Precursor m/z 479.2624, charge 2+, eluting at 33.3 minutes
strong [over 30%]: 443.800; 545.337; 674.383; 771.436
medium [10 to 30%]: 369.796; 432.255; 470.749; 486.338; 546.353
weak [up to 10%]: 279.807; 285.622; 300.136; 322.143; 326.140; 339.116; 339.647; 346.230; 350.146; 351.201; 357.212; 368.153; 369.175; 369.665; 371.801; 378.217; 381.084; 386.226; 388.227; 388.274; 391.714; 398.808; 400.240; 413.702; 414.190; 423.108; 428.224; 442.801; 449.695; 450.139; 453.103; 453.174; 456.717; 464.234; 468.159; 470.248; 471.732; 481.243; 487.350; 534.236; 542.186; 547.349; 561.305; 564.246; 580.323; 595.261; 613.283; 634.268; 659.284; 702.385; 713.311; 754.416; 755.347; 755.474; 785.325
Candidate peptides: {"WPEISAVR": 0.99}
Modified residues: none
Chemical formula: C44H68N12O12
Calculated monoisotopic mass: 956.5080 Da
Error: +2.4 ppm
Species: Brucella abortus
Measured neutral mass: 956.510 Da
Order taken from the database: S5-R8
Assignments:
432.26	y(4)
545.34	y(5)
674.38	y(6)
771.44	y(7)
386.23	y(7)^2
754.42	y(7)-17
470.25	prec-18^2
470.75	prec-17^2

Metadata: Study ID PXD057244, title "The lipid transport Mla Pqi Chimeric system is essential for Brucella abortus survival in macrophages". Sample: Brucella abortus. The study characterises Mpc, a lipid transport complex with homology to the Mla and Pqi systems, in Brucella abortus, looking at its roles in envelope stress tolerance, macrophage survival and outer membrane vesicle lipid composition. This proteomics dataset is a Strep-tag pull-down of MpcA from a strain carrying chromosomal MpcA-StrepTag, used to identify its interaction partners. Experimental condition: material: cell lysate; extract: Strep-tag affinity pull-down of MpcA (MagStrep XT beads). Enzyme: trypsin. Run on timsTOF Pro.